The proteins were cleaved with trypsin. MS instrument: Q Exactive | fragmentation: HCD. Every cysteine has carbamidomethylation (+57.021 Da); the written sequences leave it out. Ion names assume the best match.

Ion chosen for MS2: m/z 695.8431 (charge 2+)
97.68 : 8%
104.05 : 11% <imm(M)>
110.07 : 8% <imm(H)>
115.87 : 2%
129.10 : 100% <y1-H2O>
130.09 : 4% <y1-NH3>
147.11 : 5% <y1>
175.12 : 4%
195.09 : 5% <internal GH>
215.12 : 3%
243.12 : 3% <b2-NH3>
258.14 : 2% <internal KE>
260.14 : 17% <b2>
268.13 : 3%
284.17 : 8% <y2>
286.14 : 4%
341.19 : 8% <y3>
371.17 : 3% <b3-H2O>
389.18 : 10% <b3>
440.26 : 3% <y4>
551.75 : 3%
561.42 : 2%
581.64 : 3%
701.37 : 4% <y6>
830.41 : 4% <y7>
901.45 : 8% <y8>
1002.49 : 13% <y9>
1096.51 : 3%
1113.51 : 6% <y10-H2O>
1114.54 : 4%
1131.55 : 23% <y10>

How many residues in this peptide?
Peptide length = 12 residues.

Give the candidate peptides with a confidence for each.
MKETAENFVGHK - 99%

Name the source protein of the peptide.
Heat shock 70-related protein 1, mitochondrial, putative (LtaPh_3024921, A0A640KNM4, Leishmania tarentolae), residues 287 to 298 (not unique: other genes encoding it, 4).

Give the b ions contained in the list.
b2 and b3.